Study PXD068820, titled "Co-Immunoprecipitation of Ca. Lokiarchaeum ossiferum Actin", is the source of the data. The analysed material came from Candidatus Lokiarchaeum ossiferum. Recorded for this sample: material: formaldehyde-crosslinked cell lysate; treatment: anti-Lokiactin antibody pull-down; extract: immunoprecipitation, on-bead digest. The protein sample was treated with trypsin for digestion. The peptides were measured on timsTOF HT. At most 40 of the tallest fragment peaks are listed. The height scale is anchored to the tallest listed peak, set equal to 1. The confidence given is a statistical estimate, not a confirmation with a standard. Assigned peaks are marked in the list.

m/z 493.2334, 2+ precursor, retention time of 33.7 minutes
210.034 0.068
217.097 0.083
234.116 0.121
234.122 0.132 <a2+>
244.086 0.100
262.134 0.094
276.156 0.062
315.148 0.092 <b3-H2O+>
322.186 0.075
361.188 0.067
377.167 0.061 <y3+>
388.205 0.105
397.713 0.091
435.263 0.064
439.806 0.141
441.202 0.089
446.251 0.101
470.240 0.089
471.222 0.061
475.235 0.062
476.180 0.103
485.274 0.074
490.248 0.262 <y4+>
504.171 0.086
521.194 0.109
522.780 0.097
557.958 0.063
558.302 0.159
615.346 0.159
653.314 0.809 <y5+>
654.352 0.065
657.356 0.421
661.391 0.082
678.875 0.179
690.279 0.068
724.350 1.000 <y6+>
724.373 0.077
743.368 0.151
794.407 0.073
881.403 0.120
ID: NFAYLDDK
How sure: confident
Alternative assignments: none
Modified residues: none | Elemental formula: C45H64N10O15 | Matched intensity: 40% | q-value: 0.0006 | Protein: HEAT repeat domain-containing protein (NEF87_004828, A0ABY6HYS8) | Location: 110-117 | Taxon: Candidatus Lokiarchaeum | Precursor neutral mass: 984.452 Da | Residues the ladder does not order: N1-F2, D6-K8